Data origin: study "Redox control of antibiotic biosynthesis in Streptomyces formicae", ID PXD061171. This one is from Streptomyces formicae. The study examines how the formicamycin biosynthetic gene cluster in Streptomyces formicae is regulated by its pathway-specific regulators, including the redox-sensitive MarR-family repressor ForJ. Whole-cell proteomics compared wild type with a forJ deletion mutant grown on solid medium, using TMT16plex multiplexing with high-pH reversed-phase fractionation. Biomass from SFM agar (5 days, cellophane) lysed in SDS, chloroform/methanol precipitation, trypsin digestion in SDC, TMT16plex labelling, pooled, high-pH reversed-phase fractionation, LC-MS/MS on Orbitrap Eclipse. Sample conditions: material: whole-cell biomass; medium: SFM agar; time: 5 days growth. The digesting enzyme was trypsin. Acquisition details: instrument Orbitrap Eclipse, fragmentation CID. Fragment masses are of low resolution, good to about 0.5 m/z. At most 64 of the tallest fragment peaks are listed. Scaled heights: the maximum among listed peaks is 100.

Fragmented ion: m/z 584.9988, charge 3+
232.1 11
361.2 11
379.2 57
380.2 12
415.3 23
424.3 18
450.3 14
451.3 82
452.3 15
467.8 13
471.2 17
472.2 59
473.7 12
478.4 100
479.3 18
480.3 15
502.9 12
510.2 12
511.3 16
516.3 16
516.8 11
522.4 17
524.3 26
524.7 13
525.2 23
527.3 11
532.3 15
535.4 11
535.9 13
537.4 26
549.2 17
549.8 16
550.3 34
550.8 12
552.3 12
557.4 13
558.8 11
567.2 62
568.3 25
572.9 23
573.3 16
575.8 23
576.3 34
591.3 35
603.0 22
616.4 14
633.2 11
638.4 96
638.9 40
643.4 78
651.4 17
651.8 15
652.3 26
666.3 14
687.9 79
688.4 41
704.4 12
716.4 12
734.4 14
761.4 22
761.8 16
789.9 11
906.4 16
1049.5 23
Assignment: (tmtpro)-LGGN(deam)SLSDLLVFGR, good
Modifications: a TMTpro tag on the N-terminus and deamidation on N4
Formula: C72[13C]7H130N18[15N]2O24
Precursor error: +0.2 ppm
Matched intensity: 35%
Bond coverage: 10 of 13
Order not fixed by the main ion series: L1-G3, N4-S5
Peak assignments:
232.1	y2
361.2	y3-H2O
379.2	y3
380.2	y3 13C
467.8	b7²⁺
478.4	y4
479.3	y4 13C
510.2	y9²⁺
532.3	b3
591.3	y5
638.4	b10²⁺
687.9	b11²⁺
704.4	y6
716.4	b5-H2O
734.4	b5
761.4	b12²⁺
789.9	b13²⁺
906.4	y8
1049.5	b8